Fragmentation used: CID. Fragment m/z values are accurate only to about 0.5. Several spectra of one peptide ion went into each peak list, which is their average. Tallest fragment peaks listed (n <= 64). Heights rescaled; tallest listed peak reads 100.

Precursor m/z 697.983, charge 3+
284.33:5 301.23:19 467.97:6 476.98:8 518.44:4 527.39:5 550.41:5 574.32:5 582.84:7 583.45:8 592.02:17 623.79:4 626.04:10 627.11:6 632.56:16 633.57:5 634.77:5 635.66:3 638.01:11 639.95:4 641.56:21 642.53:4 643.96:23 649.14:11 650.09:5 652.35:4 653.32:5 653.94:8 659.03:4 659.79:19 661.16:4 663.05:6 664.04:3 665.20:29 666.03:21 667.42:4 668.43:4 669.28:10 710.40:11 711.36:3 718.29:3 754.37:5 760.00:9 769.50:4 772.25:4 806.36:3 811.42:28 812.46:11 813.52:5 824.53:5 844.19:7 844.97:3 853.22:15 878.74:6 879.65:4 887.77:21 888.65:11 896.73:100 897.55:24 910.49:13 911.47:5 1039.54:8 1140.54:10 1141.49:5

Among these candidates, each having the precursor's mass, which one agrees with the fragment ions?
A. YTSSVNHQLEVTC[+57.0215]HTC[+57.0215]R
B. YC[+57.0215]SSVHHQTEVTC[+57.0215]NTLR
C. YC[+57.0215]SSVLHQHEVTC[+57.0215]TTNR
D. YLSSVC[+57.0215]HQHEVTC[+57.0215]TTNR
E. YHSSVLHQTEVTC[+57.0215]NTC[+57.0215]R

The peptide is YHSSVLHQTEVTC[+57.0215]NTC[+57.0215]R (E).

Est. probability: 99%
Fragment ions: 301.23 (b2) | 476.98 (b8++) | 527.39 (b9++) | 550.41 (y4) | 574.32 (b5) | 592.02 (b10++) | 626.04 (y10-H2O++) | 632.56 (b11-H2O++) | 641.56 (b11++) | 643.96 (y16+++) | 710.40 (y5) | 711.36 (y5 13C) | 760.00 (y12++) | 811.42 (y6) | 812.46 (y6 13C) | 824.53 (b7) | 853.22 (y14++) | 896.73 (y15++) | 910.49 (y7) | 911.47 (y7 13C) | 1039.54 (y8) | 1140.54 (y9) | 1141.49 (y9 13C)